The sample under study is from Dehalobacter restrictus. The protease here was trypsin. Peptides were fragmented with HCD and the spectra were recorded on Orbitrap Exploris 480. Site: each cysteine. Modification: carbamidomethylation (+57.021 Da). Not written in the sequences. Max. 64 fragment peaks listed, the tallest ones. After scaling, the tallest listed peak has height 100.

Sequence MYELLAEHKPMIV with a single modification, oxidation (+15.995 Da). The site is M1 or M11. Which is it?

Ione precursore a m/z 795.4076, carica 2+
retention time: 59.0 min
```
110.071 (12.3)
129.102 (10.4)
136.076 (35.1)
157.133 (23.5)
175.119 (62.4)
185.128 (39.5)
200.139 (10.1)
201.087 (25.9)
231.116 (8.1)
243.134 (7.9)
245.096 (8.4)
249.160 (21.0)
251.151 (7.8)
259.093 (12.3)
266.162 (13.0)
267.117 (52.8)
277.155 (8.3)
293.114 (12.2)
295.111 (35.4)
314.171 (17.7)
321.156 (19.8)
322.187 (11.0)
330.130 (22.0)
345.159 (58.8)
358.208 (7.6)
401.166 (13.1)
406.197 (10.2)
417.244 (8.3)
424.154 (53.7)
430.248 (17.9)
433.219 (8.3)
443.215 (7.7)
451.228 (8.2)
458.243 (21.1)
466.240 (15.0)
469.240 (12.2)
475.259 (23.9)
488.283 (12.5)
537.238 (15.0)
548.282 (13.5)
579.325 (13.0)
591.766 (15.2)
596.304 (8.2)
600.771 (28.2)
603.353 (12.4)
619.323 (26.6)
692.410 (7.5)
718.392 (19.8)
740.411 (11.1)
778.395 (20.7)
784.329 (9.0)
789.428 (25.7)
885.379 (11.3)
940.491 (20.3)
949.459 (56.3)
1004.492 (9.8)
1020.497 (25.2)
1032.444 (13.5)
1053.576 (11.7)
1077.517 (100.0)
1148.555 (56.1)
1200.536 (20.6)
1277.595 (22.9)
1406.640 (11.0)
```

What is seen for b2 at 295.111, b3 at 424.154 and y4 at 475.259 fits M11 and does not fit M1. Site: M11. Peptide: MYELLAEHKPM[+15.9949]IV.

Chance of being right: 99%
Identified fragments:
| m/z | ion |
|---|---|
| 424.154 | b3 |
| 267.117 | a2 |
| 295.111 | b2 |
| 136.076 | imm(Y) |
| 475.259 | y4 |
| 940.491 | y8 |
| 314.171 | internal LAE |
| 466.240 | internal AEHK |
| 537.238 | b4 |
| 603.353 | y5 |
| 110.071 | imm(H) |
| 1053.576 | y9 |
| 740.411 | y6 |
| 406.197 | internal YEL |
| 451.228 | internal LAEH |